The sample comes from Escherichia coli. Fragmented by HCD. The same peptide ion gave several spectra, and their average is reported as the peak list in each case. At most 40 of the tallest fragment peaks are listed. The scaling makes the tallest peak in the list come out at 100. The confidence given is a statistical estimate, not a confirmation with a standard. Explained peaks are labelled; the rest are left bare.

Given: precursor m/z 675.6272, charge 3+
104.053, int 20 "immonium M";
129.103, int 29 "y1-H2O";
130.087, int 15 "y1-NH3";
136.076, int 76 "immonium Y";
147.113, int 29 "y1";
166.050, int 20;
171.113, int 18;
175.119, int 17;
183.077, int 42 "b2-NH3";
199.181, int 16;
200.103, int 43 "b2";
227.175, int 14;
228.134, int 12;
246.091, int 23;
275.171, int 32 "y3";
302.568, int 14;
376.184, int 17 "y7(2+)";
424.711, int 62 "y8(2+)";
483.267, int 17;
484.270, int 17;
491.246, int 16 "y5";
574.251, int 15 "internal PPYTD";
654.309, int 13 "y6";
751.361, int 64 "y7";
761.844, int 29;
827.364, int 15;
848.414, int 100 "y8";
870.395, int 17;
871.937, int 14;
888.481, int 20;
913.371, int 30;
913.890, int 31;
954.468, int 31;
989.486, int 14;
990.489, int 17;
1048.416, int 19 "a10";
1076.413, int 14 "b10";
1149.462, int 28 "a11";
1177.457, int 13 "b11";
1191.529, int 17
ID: AQGDMPAYGYTPPYTDGAK with a sodium ion in place of a proton (+21.982 Da); the site is not settled
Est. probability: 0.99
Not ruled out: -